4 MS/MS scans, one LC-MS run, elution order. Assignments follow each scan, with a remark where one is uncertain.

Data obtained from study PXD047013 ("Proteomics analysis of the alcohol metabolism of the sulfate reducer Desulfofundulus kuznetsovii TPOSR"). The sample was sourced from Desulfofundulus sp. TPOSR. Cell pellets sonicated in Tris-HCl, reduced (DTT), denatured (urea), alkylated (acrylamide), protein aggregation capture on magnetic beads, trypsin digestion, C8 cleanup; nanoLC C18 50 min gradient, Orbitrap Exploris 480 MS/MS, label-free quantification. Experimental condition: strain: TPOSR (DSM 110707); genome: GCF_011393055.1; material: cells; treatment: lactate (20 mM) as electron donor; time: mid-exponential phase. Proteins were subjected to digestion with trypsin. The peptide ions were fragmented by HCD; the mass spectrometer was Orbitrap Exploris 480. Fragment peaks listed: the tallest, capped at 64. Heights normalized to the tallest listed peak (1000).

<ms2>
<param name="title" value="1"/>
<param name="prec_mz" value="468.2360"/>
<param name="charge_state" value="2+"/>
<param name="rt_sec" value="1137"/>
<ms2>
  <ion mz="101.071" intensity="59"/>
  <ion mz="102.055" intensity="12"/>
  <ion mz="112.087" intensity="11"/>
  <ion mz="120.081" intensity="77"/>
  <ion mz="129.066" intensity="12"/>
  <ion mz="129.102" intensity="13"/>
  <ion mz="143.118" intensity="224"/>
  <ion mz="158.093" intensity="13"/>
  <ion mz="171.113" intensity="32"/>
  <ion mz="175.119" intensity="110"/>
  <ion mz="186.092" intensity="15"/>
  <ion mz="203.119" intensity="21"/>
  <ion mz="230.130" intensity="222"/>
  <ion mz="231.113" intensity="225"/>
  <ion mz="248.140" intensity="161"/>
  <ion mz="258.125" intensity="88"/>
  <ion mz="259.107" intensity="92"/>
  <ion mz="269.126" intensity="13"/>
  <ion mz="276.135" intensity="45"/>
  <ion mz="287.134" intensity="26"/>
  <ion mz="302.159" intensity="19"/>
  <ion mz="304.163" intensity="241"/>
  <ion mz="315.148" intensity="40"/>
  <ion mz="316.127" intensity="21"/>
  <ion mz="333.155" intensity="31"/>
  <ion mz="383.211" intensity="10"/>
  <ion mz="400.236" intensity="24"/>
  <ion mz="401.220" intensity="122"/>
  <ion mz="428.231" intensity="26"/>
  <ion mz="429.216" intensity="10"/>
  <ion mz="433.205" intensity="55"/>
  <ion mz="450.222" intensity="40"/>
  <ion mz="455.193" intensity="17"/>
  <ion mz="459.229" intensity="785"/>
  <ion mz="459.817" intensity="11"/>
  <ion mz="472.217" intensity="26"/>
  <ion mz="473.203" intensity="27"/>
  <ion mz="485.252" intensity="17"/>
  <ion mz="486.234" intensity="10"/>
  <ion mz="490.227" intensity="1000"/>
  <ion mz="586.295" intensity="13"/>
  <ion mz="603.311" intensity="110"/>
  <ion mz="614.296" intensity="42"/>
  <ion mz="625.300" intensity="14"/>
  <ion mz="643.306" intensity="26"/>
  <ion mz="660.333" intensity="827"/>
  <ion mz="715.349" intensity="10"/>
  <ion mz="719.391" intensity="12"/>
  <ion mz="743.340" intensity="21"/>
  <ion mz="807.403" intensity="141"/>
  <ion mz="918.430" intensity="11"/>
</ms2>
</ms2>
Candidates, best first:
1. QFGIGEER (prob. 0.99)
Peak identities:
y1 175.119
y2 304.163
y3 433.205
y4 490.227
y5 603.311
y5^2 302.159
y6 660.333
y7 807.403
b2 276.135
b3 333.155
y1-17 158.093
y2-17 287.134
y4-18 472.217
y4-17 473.203
y6-17 643.306
b2-18 258.125
b2-17 259.107
b3-18 315.148
b3-17 316.127
b4-18 428.231
b4-17 429.216
b5-18 485.252
b5-17 486.234
b6-18 614.296
b7-18 743.340
a1 101.071
a2 248.140
precursor-18^2 459.229
internal GI-28 143.118
internal GI 171.113
imm E 102.055
imm R-17 112.087
imm F 120.081

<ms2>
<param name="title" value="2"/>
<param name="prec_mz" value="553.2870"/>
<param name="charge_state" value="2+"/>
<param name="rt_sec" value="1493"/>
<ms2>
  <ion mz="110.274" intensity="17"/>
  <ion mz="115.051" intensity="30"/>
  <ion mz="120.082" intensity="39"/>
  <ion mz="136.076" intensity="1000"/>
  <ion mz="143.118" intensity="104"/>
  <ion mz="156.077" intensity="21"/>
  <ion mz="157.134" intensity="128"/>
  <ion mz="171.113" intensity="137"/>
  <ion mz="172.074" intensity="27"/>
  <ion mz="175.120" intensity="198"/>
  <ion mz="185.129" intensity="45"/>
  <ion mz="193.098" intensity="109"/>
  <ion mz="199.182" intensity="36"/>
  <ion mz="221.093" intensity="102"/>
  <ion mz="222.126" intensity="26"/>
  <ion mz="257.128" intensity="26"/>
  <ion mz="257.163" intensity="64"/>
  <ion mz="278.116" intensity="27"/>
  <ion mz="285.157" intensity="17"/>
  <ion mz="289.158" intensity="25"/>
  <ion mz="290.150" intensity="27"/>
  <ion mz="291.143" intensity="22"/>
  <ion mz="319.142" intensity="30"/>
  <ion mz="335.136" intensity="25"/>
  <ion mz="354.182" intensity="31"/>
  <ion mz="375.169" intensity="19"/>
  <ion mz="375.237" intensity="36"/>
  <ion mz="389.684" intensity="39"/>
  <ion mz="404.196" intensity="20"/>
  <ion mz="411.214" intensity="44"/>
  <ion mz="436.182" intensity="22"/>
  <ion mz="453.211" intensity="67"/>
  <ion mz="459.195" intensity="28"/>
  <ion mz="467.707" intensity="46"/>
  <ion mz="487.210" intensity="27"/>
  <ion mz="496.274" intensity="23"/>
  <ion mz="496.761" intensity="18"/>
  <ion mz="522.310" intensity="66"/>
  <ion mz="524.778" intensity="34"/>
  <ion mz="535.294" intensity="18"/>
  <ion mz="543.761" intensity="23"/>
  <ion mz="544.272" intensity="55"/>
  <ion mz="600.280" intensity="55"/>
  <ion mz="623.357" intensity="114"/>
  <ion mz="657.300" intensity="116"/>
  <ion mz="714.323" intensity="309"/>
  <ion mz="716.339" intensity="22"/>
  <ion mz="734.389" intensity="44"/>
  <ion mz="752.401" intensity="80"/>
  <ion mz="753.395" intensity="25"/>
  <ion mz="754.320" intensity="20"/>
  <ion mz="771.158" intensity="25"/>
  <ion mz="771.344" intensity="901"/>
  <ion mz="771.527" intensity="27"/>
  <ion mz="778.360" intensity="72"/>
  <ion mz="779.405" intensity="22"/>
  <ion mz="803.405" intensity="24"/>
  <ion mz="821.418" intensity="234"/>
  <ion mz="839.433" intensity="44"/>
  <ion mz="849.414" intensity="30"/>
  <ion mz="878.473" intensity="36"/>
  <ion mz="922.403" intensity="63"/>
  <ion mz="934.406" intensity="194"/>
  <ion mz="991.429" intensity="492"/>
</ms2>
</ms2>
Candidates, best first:
1. GGGLS(-18.01)ETFTVR (prob. 0.85)
Peak identities:
y1 175.120
y3 375.237
y4 522.310
y5 623.357
y6 752.401
y7 821.418
y7^2 411.214
y9^2 496.274
y10^2 524.778
b2 115.051
b3 172.074
b4 285.157
b5 354.182
y2-17 257.163
y6-18 734.389
y7-18 803.405
imm F 120.082

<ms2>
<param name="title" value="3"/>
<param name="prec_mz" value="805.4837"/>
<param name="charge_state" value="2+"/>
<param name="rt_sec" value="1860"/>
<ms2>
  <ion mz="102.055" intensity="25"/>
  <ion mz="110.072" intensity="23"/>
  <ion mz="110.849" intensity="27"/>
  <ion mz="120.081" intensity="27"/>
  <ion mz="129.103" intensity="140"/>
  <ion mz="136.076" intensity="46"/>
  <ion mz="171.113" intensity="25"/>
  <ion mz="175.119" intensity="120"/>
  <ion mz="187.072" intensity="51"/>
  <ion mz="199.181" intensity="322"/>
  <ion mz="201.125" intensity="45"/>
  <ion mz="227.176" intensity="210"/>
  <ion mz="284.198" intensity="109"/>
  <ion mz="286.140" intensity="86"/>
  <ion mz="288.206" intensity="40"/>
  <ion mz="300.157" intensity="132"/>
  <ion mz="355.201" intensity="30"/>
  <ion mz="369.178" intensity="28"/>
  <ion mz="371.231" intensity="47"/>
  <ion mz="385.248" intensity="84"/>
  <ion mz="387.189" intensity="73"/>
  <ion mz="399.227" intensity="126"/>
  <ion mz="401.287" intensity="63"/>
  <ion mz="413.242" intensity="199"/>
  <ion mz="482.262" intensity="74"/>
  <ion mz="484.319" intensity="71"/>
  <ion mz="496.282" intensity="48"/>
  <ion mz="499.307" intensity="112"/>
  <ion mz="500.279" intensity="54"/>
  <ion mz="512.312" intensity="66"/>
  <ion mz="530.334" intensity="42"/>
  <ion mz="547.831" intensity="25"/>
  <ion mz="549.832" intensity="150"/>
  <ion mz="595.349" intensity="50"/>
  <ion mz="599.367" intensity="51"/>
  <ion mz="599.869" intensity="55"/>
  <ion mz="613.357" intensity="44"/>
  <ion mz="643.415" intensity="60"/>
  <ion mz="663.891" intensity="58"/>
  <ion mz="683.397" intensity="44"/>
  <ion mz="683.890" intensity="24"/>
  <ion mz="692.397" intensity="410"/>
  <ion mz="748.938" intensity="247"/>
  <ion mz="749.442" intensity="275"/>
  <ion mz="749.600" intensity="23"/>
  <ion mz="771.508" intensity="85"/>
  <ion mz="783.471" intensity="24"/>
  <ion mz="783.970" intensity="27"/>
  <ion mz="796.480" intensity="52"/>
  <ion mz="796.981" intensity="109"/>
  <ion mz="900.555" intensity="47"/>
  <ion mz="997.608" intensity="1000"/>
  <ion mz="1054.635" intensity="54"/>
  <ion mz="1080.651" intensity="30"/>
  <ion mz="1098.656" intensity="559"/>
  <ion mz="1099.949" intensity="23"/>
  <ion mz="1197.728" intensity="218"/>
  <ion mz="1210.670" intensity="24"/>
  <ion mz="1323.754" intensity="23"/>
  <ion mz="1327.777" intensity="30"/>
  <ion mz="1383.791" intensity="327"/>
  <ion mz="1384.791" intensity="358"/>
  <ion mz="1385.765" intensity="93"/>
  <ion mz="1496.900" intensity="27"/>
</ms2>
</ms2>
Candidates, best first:
1. ILGEVTPEKLE(+14.02)IVR (prob. 0.45)
2. ILGEVTPEKLEIVR(+14.02) (prob. 0.25)
Positional isomers that this scan does not fully resolve.
Peak identities, taking the likeliest candidate:
y1 175.119
y4 530.334
y5 643.415
y6 771.508
y7 900.555
y8 997.608
y8^2 499.307
y9 1098.656
y9^2 549.832
y10 1197.728
y10^2 599.367
y11^2 663.891
y12 1383.791
y12^2 692.397
y13^2 748.938
b2 227.176
b3 284.198
b4 413.242
b5 512.312
b6 613.357
y12-18^2 683.397
y12-17^2 683.890
b6-18 595.349
a2 199.181
a4 385.248
a5 484.319
precursor-18^2 796.480
internal LG 171.113
internal GE 187.072
internal VT 201.125
internal GEV 286.140
internal LGE 300.157
internal PEK 355.201
internal EKL 371.231
internal GEVT 387.189
internal LGEV 399.227
imm E 102.055
y10^2 isotope 599.869
y13^2 isotope 749.442
y12 isotope 1384.791

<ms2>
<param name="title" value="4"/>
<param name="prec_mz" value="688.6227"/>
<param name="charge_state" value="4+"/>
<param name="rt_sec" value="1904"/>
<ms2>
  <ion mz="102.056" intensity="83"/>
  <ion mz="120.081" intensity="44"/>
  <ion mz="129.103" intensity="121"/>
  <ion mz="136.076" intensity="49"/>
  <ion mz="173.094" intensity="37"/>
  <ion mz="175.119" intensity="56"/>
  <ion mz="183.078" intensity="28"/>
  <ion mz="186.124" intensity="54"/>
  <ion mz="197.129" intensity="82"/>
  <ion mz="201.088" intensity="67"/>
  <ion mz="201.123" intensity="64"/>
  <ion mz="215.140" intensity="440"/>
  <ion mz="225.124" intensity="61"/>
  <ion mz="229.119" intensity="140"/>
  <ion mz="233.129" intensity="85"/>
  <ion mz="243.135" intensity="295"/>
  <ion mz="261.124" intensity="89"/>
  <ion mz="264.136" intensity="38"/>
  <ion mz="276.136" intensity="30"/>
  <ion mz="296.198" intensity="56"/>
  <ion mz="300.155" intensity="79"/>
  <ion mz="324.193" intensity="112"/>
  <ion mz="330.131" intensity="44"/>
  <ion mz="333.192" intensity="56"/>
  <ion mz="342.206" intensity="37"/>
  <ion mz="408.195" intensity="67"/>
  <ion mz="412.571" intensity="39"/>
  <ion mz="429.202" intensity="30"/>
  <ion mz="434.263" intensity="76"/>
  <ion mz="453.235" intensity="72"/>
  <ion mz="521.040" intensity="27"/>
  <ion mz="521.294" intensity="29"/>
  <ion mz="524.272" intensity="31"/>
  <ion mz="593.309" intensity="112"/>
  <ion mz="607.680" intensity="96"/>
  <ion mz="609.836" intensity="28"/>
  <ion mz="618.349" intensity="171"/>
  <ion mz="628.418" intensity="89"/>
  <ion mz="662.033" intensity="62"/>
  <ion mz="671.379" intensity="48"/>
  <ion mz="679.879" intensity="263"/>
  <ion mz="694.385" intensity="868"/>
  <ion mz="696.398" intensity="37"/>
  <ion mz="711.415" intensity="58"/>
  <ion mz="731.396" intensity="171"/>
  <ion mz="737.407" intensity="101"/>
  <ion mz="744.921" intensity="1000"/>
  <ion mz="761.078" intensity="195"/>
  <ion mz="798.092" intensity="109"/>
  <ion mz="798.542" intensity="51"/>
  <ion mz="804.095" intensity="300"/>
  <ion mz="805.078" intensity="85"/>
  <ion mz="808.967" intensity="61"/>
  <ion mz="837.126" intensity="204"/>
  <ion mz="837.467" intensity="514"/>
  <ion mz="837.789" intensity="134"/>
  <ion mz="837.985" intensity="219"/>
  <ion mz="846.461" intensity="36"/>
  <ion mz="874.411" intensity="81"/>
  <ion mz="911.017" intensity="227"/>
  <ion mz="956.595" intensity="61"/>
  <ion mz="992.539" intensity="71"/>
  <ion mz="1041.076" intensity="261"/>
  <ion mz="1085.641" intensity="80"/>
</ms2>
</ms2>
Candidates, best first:
1. ELVEAEPYFGKPGVPGVDRPPTQLR (prob. 0.99)
Peak identities:
y1 175.119
y6 711.415
y7^2 434.263
y11^2 618.349
y11^3 412.571
y13^2 696.398
y14^2 744.921
y15^2 808.967
y16^2 837.467
y17^2 911.017
y17^3 607.680
y18^2 992.539
y18^3 662.033
y19^2 1041.076
y19^3 694.385
y20^3 737.407
y21^3 761.078
y22^3 804.095
y23^3 837.126
b2 243.135
b3 342.206
y11-17^2 609.836
b2-18 225.124
b3-18 324.193
b4-18 453.235
b5-18 524.272
a1 102.056
a2 215.140
internal EA-28 173.094
internal EA-18 183.078
internal GK 186.124
internal VP 197.129
internal EA 201.088
internal VE-28 201.123
internal VE 229.119
internal PY-28 233.129
internal PY 261.124
internal VEA 300.155
internal EAE 330.131
internal FGK 333.192
internal PYF 408.195
internal VEAE 429.202
internal PYFGK 593.309
imm F 120.081
imm Y 136.076